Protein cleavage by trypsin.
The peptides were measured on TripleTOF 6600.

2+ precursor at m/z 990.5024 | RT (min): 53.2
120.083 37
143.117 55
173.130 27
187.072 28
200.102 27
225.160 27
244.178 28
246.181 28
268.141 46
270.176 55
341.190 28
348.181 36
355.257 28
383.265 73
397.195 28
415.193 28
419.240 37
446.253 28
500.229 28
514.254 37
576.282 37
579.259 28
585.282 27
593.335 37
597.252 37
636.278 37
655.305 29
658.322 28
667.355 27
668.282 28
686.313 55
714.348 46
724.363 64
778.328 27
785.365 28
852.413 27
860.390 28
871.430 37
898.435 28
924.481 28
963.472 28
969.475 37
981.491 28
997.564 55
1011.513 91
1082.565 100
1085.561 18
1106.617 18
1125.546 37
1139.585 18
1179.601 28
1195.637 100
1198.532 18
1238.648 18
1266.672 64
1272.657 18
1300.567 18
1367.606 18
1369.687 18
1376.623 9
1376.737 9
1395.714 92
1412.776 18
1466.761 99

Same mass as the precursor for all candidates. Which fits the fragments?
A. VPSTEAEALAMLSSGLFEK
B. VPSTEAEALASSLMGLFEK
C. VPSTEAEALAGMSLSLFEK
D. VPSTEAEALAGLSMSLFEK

B
How many b and y ions does each candidate match? 13 for A, 15 for B, 12 for C and 13 for D.

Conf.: secure
Fragment matches:
y5	593.335
y6	724.363
y8	924.481
y9	1011.513
y10	1082.565
y11	1195.637
y12	1266.672
y13	1395.714
y14	1466.761
b5	514.254
b6	585.282
b7	714.348
b8	785.365
b9	898.435
b10	969.475
y5-NH3	576.282
b12-H2O	1125.546
b13-H2O	1238.648
b14-H2O	1369.687
precursor-H2O++	981.491
F immonium	120.083